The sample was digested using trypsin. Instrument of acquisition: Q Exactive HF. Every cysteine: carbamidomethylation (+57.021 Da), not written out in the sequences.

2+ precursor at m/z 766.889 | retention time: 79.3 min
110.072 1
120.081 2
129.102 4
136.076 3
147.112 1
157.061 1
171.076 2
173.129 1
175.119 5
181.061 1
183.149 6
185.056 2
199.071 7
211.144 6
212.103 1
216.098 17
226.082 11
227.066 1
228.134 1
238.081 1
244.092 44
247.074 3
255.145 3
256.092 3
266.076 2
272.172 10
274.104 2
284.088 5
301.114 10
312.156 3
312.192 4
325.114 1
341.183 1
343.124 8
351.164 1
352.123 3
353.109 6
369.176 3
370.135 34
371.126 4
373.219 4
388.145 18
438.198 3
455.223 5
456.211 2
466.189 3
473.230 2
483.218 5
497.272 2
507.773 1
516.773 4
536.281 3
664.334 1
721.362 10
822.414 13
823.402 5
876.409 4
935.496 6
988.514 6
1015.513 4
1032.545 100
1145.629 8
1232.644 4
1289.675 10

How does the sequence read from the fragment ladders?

The precursor m/z of 766.889 at charge 2+ translates to a neutral mass of 1531.763 Da.

Reading the y ions from the C-terminus, with water plus a proton (19.018) as the start:
y1 175.119: +156.101 = R
y2 272.172: +97.053 = P
y3 373.219: +101.047 = T
y4 536.281: +163.062 = Y
y5 664.334: +128.053 = Q
y6 721.362: +57.028 = G
y7 822.414: +101.052 = T
y8 935.496: +113.082 = L/I
y9 1032.545: +97.049 = P
y10 1145.629: +113.084 = L/I
y12 1289.675: +144.046 = a gap that could be G + S
End of the y ladder to MH+: 243.10 = a gap that could be D + Q, or E + N, or G + W

b ladder (N-terminus first), start = proton (1.007):
b2 244.092: +243.085 = a gap that could be D + Q, or E + N, or G + W
b3 301.114: +57.022 = G
b4 388.145: +87.031 = S

What the steps support is [243.085]GSLPLTGQYTPR; they leave the rest open. L = Leu or Ile.

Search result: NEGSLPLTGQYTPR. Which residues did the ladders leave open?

243.085 = NE (calculated 243.086)
Its calculated mass is 1531.763 Da, and the precursor gives 1531.763.

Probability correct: 99%
Assigned peaks:
- 175.119: y1
- 272.172: y2
- 373.219: y3
- 536.281: y4
- 664.334: y5
- 721.362: y6
- 822.414: y7
- 935.496: y8
- 1032.545: y9
- 516.773: y9^2
- 1145.629: y10
- 1289.675: y12
- 244.092: b2
- 301.114: b3
- 388.145: b4
- 255.145: y2-NH3
- 1015.513: y9-NH3
- 507.773: y9-H2O^2
- 226.082: b2-H2O
- 227.066: b2-NH3
- 284.088: b3-NH3
- 370.135: b4-H2O
- 483.218: b5-H2O
- 216.098: a2
- 183.149: internal LP-CO
- 211.144: internal LP
- 256.092: internal EGS-H2O
- 274.104: internal EGS
- 312.192: internal PLT
- 497.272: internal PLTGQ
- 136.076: imm Y